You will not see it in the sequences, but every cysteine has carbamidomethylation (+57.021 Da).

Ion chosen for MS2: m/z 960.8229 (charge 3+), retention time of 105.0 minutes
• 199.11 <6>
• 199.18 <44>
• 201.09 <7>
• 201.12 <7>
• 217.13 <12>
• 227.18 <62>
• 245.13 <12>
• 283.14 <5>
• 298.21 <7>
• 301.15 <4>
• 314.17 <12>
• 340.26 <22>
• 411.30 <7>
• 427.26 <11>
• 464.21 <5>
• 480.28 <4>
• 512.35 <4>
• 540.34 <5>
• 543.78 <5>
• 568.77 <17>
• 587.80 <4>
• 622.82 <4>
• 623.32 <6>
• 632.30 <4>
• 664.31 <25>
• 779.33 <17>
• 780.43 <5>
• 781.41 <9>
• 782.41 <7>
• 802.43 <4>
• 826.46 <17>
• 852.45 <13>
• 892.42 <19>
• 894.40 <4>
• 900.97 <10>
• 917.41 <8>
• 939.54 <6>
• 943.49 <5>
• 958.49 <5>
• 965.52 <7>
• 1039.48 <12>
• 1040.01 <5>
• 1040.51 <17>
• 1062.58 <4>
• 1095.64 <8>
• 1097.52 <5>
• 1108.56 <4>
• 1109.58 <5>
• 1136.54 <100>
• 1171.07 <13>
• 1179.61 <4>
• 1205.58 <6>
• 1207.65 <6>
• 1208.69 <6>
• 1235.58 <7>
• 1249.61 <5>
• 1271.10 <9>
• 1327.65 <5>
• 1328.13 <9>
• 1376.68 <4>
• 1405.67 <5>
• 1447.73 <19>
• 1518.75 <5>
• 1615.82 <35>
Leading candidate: LLLAEFDYDGKPAPTIPFIDTMQER (0.99)
Elemental formula: C132H202N30O40S; Calculated monoisotopic mass: 2879.4415 Da; Precursor mass error: +1.9 ppm; Intensity explained: 74%; Bond coverage: 17 of 24; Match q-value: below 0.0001; Protein's organism: Myxococcus xanthus
Interpreted peaks:
199.11,internal-PT
199.18,a2+
201.09,internal-AE
217.13,internal-PF-CO
227.18,b2+
245.13,internal-PF
298.21,internal-LLA
301.15,internal-DGK
314.17,internal-LAE
340.26,b3+
411.30,b4+
427.26,internal-LLAE
464.21,internal-YDGK
480.28,internal-PAPTI
512.35,a5+
540.34,b5+
568.77,y9++
664.31,y5+
779.33,y6+
802.43,b7+
892.42,y7+
900.97,y16++
958.49,y17++
1039.48,y8+
1040.01,y18++
1097.52,y19++
1136.54,y9+
1171.07,y20++
1235.58,y21++
1249.61,y10+
1271.10,y22++
1327.65,y23++
1447.73,y12+
1518.75,y13+
1615.82,y14+

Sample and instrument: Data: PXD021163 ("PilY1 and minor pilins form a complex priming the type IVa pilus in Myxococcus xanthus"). Sample origin: Myxococcus xanthus DK 1622. Sample details: strain: DK1622 derivative. The digest was prepared with trypsin. MS instrument: Q Exactive.